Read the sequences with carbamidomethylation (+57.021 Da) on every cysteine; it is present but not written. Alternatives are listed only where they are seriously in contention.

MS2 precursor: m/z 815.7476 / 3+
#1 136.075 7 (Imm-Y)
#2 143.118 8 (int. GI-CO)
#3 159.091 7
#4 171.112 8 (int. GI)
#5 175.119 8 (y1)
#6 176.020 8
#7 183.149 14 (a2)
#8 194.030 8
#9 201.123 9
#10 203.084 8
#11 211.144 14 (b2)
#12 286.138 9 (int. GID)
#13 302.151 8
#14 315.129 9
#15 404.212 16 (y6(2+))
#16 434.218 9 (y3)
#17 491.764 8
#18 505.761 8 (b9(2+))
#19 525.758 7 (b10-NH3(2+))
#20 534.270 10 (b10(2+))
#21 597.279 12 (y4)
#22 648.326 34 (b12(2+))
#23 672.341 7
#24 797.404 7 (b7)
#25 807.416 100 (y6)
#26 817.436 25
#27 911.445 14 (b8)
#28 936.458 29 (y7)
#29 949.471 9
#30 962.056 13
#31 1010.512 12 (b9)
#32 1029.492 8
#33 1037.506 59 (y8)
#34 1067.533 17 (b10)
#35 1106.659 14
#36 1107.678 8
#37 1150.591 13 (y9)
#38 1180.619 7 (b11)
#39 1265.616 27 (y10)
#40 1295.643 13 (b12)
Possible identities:
  PLAKEEENVGIDITEPLYMQR (99%)
Mods: none | Molecular formula: C107H173N27O36S | Monoisotopic mass: 2444.2257 Da | Share of listed intensity explained: 76% | Bonds covered: 13 of 20 | Organism: Homo sapiens | Precursor neutral mass: 2444.221 Da

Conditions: The biological material was derived from Homo sapiens. Conditions of this sample: extract: whole proteome; method: triplex SILAC (light/medium/heavy), basic reversed-phase fractionation, Q Exactive; silac mix: light lenalidomide 1 uM, medium lenalidomide 10 uM, heavy DMSO; fraction: 09. Fragmented by HCD.